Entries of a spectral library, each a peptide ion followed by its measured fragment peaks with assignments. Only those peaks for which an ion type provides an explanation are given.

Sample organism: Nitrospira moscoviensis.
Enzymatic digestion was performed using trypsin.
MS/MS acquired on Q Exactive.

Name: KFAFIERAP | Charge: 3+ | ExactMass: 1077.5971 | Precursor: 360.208
ProductMz Relative  Ion
84.045    0.090     imm E-H2O
84.082    0.274     imm K-NH3
86.097    1.000     imm L/I
98.061    0.041     y1-H2O
102.056   0.069     imm E
112.088   0.026     imm R-NH3
116.071   0.047     y1
120.081   0.198     imm F
329.195   0.027     b3-H2O
343.207   0.096     y3
347.209   0.030     b3
454.242   0.038     y4-H2O
472.252   0.198     y4
494.279   0.033     b4
$$$$
Match confidence: almost certain

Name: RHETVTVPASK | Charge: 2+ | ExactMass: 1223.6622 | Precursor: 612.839
ProductMz Relative  Ion
110.072   0.082     imm H
129.103   0.509     y1-H2O
130.087   0.215     y1-NH3
147.113   0.325     y1
216.135   0.330     y2-H2O
234.145   0.952     y2
256.130   0.262     int. PAS
305.182   0.092     y3
353.686   0.151     b6-H2O²⁺
362.693   0.080     b6²⁺
384.224   0.130     y4-H2O
402.237   1.000     y4
706.364   0.171     b6-H2O
724.370   0.344     b6
795.454   0.680     a7
823.442   0.763     b7
991.523   0.186     b9
$$$$
Match confidence: almost certain

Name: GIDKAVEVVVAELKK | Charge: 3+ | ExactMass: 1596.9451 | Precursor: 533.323
ProductMz Relative  Ion
129.103   1.000     y1-H2O
130.087   0.085     y1-NH3
143.118   0.527     a2
147.113   0.137     y1
171.113   0.321     b2
171.149   0.239     int. VV-CO
199.144   0.121     int. VV
201.087   0.140     int. AE
201.124   0.030     int. ID-CO
229.118   0.037     int. ID
242.187   0.306     int. LK
244.130   0.114     int. DK
257.197   0.081     y2-H2O
270.182   0.038     int. VVA
275.208   0.289     y2
286.140   0.035     b3
294.689   0.029     y5²⁺
300.156   0.357     int. AVE
314.171   0.089     int. AEL
315.167   0.059     int. DKA
344.225   0.053     y6²⁺
371.230   0.054     int. ELK
385.248   0.047     y7-NH3²⁺
388.292   0.221     y3
399.225   0.123     int. AVEV
413.240   0.123     int. VAEL
414.236   0.116     b4
428.251   0.036     int. IDKA
442.267   0.030     int. AELK
467.262   0.088     b5-H2O
485.272   0.158     b5
499.325   0.067     y4-H2O
517.335   0.165     y4
527.320   0.043     prec-H2O³⁺
556.344   0.034     a6
584.341   0.248     b6
588.372   0.658     y5
687.441   0.582     y6
695.374   0.090     b7-H2O
713.384   0.530     b7
784.455   0.044     a8
786.510   0.243     y7
794.441   0.071     b8-H2O
812.452   0.462     b8
885.580   0.046     y8
911.520   0.129     b9
1014.621  0.029     y9
$$$$
Match confidence: almost certain

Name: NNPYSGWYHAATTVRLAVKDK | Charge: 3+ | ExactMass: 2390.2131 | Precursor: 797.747
ProductMz Relative  Ion
201.099   0.233     a2
209.105   0.163     int. HA
212.067   0.878     b2-NH3
229.093   0.898     b2
233.129   1.000     int. PY-CO
261.124   0.368     int. PY
262.141   0.489     y2
301.130   0.216     int. YH
309.119   0.313     b3-NH3
326.146   0.284     b3
330.145   0.131     int. PYS-H2O
331.141   0.193     int. SGW
348.156   0.275     int. PYS
372.167   0.106     int. YHA
390.235   0.273     y3
405.178   0.124     int. PYSG
472.184   0.133     b4-NH3
489.303   0.128     y4
591.257   0.138     int. PYSGW
636.887   0.158     y12²⁺
705.416   0.514     y13²⁺
721.715   0.203     y19³⁺
754.316   0.119     int. PYSGWY
786.948   0.363     y14²⁺
879.981   0.192     y15²⁺
908.499   0.350     y16²⁺
943.006   0.111     y17-H2O²⁺
943.505   0.171     y17-NH3²⁺
952.012   0.949     y17²⁺
1011.639  0.148     y9-H2O
1029.649  0.131     y9
1082.073  0.660     y19²⁺
1130.693  0.269     y10
1201.728  0.489     y11
1272.766  0.576     y12
1409.824  0.387     y13
1572.888  0.134     y14
$$$$
Match confidence: almost certain